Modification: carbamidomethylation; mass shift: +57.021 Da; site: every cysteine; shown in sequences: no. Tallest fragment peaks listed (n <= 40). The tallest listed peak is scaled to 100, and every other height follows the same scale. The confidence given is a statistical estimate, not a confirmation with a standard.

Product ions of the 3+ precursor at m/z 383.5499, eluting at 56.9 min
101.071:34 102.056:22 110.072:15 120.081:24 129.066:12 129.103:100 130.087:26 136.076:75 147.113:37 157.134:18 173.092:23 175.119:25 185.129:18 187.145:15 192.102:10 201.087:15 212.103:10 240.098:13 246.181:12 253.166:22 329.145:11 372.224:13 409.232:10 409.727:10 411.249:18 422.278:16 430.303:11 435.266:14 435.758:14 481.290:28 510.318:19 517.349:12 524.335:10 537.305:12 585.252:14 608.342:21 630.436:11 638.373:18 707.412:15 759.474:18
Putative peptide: IAEQVADFKK (confidence 99%)
PTMs: none
Monoisotopic mass: 1147.6237 Da
Precursor error: +3.6 ppm
Matched intensity: 46%
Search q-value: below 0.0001
Measured neutral mass: 1147.628 Da
Residues the ladder does not order: I1-A2, E3-Q4, F8-K9
Fragment ions:
* 147.113 = y1
* 422.278 = y3
* 537.305 = y4
* 608.342 = y5
* 707.412 = y6
* 185.129 = b2
* 129.103 = y1-H2O
* 130.087 = y1-NH3
* 409.232 = y7-H2O^2
* 409.727 = y7-NH3^2
* 157.134 = a2
* 329.145 = internal-AEQ
* 101.071 = imm Q
* 102.056 = imm E
* 120.081 = imm F

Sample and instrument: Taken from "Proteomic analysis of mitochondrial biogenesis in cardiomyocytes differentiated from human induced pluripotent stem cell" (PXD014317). Species listed for the study: Homo sapiens and Mus musculus. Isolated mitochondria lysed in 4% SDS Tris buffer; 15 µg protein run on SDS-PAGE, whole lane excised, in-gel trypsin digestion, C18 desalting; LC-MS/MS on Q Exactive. Experimental condition: material: iPSC-derived cardiomyocytes; time: day 39 of differentiation; extract: mitochondria-enriched protein extract. The protease here was trypsin. Mass spectrometer: Q Exactive.